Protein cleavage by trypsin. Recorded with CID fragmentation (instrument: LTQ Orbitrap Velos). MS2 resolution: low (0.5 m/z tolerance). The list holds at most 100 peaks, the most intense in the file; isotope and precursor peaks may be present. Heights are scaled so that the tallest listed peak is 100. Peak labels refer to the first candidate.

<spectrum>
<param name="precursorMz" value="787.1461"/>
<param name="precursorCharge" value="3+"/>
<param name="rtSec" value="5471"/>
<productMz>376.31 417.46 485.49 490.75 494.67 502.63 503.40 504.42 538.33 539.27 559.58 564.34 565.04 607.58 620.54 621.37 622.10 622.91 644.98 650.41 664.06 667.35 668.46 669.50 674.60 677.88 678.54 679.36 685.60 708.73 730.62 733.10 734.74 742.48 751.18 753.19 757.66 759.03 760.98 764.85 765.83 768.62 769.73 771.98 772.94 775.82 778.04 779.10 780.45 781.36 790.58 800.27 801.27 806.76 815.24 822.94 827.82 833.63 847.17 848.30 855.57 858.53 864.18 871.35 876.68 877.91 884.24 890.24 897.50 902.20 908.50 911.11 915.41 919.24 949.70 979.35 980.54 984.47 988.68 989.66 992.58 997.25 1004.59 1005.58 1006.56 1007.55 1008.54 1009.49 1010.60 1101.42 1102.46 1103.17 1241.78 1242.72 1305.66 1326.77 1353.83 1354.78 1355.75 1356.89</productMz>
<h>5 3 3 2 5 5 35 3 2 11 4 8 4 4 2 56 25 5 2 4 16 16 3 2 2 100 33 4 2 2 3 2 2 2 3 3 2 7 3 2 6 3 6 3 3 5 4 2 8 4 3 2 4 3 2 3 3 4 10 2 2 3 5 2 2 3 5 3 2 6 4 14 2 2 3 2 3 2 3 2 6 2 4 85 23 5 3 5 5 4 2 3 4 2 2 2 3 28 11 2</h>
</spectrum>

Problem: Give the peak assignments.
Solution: 376.31 -> y1 +K(+229.16), 539.27 -> y2 +Y, 667.35 -> y3 +Q, 780.45 -> y4 +I, 908.50 -> y5 +Q, 1005.58 -> y6 +P, 503.40 -> y6++, 833.63 -> b3 +(+229.16)-K(+229.16)FV, 980.54 -> b4 +F, 1241.78 -> b6 +FN, 621.37 -> b6++, 1354.78 -> b7 +I, 677.88 -> b7++, 847.17 -> b10++ +PQI, 911.11 -> b11++ +Q, 992.58 -> b12++ +Y, 668.46 -> y3 13C, 781.36 -> y4 13C, 1006.56 -> y6 13C, 1242.72 -> b6 13C, 1355.75 -> b7 13C

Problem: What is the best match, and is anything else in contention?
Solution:
1. (+229.16)-K(+229.16)FVFFNIPQIQYK(+229.16) | 99%

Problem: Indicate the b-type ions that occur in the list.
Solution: b3, b4, b6, b7, b10, b11 and b12.

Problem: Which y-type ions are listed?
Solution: y1, y2, y3, y4, y5 and y6.